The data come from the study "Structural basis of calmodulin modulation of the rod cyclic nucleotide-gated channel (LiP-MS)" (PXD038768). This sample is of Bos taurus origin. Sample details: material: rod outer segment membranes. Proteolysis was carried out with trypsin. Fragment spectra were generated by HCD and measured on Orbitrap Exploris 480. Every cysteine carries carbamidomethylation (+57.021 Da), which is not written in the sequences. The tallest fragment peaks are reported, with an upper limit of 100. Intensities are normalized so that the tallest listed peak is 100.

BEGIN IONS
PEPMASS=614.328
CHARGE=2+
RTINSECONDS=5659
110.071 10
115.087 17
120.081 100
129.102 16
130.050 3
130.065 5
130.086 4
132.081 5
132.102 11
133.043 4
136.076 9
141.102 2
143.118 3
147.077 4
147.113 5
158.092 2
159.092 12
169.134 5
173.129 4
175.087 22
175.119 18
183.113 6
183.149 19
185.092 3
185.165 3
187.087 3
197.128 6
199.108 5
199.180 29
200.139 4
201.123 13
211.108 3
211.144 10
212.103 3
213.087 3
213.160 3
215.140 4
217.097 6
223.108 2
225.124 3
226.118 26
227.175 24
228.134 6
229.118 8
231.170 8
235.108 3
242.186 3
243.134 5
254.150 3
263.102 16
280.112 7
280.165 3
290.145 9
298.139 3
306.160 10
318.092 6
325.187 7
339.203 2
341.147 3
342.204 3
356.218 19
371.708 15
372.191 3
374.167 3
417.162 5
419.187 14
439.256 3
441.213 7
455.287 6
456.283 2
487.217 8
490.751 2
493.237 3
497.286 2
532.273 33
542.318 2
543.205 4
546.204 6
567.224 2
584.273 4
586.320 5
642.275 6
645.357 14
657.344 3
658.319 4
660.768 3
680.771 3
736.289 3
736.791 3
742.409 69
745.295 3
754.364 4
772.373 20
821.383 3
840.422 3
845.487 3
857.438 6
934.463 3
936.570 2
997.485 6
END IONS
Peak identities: 132.102 -> y1; 231.170 -> y2; 456.283 -> y4; 227.175 -> b2; 356.218 -> b3; 455.287 -> b4; 542.318 -> b5; 657.344 -> b6; 772.373 -> b7; 997.485 -> b9; 213.160 -> y2-H2O; 342.204 -> y3-NH3; 439.256 -> y4-NH3; 754.364 -> b7-H2O; 199.180 -> a2
Matches:
1) LLEVSDDPQVL [almost certain, 99%]
Monoisotopic mass: 1226.6394 Da; Intensity explained: 17%; Source protein: V-type proton ATPase subunit H (ATP6V1H, O46563); Species: Bos taurus; Specificity: one end was not made by the enzyme; Order not shown by the fragments: P8-Q9